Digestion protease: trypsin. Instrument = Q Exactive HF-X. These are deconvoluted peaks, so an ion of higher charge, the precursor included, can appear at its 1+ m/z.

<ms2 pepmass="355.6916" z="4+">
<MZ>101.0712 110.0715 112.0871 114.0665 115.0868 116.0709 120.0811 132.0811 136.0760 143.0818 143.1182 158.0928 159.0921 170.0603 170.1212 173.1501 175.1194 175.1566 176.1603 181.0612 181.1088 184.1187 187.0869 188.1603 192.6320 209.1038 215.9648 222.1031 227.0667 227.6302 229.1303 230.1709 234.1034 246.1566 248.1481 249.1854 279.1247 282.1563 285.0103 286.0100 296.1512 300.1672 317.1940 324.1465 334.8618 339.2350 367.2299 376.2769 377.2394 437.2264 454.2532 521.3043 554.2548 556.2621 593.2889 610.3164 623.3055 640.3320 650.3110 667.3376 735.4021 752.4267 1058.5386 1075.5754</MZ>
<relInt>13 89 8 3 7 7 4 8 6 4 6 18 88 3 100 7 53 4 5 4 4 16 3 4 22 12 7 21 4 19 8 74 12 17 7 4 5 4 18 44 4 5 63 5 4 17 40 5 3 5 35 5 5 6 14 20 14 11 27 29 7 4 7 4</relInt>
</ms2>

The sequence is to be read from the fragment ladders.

In neutral form, the 4+ precursor at m/z 355.6916 has a mass of 1418.737 Da.

y ladder (C-terminus first), start = water + proton (19.018):
y1 175.1194: +156.1016 = R
y2 246.1566: +71.0372 = A
y3 317.1940: +71.0374 = A
y4 454.2532: +137.0592 = H
y5 640.3320: +186.0788 = W
Delta (MH+ - last y): 779.41 = a gap that this step does not resolve

b series read N-terminus first; origin at a proton (1.007):
b1 367.2299: +366.2226 = H with the terminal +229.16
b3 610.3164: +243.0865 = possibly D + Q, or E + N, or G + W (order not shown)
b4 667.3376: +57.0212 = G

From b 667.3376, y 640.3320 and the neutral mass: 113.08 = L/I

Putting the steps together: (tmt)-H(243.0865 Da)GLWHAAR. This is not a full sequence. Leu and Ile weigh the same, so both are written L.

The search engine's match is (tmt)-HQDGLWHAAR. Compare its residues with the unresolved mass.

The gap of 243.0865 is QD, calculated 243.086.
Whole peptide: calculated 1418.737 Da, measured 1418.737.

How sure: very high
Ions assigned: y1+ +R at 175.12 | y2+ +A at 246.16 | y3+ +A at 317.19 | y4+ +H at 454.25 | y4++ at 227.63 | y5+ +W at 640.33 | b1+ +(tmt)-H at 367.23 | b1++ at 184.12 | b2++ +Q at 248.15 | b3+ +D at 610.32 | b4+ +G at 667.34 | y1-NH3+ at 158.09 | y2-NH3+ at 229.13 | y3-NH3+ at 300.17 | y4-NH3+ at 437.23 | y5-NH3+ at 623.31 | b3-NH3+ at 593.29 | b4-NH3+ at 650.31 | a1+ at 339.24 | int AA-CO at 115.09 | int AA at 143.08 | int HA-CO at 181.11 | int HA at 209.10 | int WH-CO at 296.15 | int WH at 324.15 | Q immonium at 101.07 | H immonium at 110.07 | R-NH3 immonium at 112.09 | W immonium at 159.09 | cleaved tag at 230.17